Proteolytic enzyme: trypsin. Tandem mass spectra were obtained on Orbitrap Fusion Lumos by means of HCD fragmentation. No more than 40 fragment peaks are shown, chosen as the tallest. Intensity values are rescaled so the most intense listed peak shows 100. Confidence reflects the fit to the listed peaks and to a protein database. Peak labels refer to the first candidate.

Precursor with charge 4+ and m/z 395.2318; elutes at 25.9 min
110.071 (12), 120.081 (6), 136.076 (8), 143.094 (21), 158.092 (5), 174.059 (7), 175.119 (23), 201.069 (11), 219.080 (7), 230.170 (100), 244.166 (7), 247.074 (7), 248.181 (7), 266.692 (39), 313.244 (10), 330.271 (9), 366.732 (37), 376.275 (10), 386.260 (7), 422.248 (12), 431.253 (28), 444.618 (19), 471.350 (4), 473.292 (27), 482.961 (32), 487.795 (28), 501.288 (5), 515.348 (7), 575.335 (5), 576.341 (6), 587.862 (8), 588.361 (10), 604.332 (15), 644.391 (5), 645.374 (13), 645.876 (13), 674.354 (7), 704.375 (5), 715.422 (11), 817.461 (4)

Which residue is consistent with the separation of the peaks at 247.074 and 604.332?
They sit 357.258 apart, and that matches lysine (K) with a TMT 6/10/11-plex tag (residue mass 357.258).

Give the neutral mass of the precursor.
(m/z − 1.00728) × 4 = 1576.898 Da.

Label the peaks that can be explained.
m/z 158.092: y1-NH3
m/z 175.119: y1
m/z 219.080: a2
m/z 230.170: whole tag
m/z 247.074: b2
m/z 266.692: y2++
m/z 366.732: y4++
m/z 422.248: y5-H2O++
m/z 431.253: y5++
m/z 444.618: y7+++
m/z 471.350: internal K(tmt)L
m/z 473.292: internal DK(tmt)
m/z 482.961: y8+++
m/z 487.795: y6++
m/z 515.348: y2-NH3
m/z 576.341: a3
m/z 604.332: b3
m/z 644.391: y3-NH3
m/z 715.422: internal DK(tmt)LE

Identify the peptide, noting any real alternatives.
MDK(tmt)LEAEK(tmt)R - 0.99

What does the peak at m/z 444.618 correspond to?
m/z 444.618 represents y7+++, namely the last 7 residues (KLEAEKR), charge 3+.

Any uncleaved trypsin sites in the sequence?
Cleavage was missed after K3 and K8, for a total of 2.

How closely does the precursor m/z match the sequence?
Calculation gives m/z 395.2326, hence an error of -2.0 ppm.

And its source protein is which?
Coiled-coil domain-containing protein 6 (CCDC6, Q16204), residues 221 to 229.